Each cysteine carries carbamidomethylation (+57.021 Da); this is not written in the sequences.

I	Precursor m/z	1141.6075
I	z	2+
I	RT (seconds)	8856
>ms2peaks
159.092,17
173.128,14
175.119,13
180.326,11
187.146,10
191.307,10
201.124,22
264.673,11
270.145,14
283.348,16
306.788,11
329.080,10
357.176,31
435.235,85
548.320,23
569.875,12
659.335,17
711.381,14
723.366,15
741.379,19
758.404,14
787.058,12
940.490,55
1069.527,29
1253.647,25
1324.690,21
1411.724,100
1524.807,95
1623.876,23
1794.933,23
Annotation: [(1411.724, "y13"), (1524.807, "y14"), (435.235, "y3"), (940.490, "y8"), (357.176, "b4-H2O"), (1069.527, "y9"), (1253.647, "y11"), (1794.933, "y17"), (548.320, "y4"), (1623.876, "y15"), (201.124, "b2"), (1324.690, "y12"), (741.379, "b8-NH3"), (659.335, "b7"), (758.404, "b8"), (173.128, "a2"), (270.145, "b3-H2O"), (711.381, "y5"), (175.119, "y1")]
First choice: SLSSLGNVISALAEGTAYIPYR (99%)
Molecular formula: C102H164N26O33
Monoisotopic mass: 2281.1954 Da
Error: +2.2 ppm
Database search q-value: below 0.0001
Source protein: Kinesin-like protein (LOC127361604, A0A8C4HC18)
Protein positions: 257-278
Organism: Dicentrarchus labrax
Observed mass: 2281.200 Da

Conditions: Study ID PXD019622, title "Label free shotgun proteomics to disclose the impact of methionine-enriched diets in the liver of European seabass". The biological source of the sample is Dicentrarchus labrax. Experimental condition: material: liver; time: 85 days of feeding. The proteins were cleaved with trypsin. The mass spectrometer used for acquisition was Q Exactive.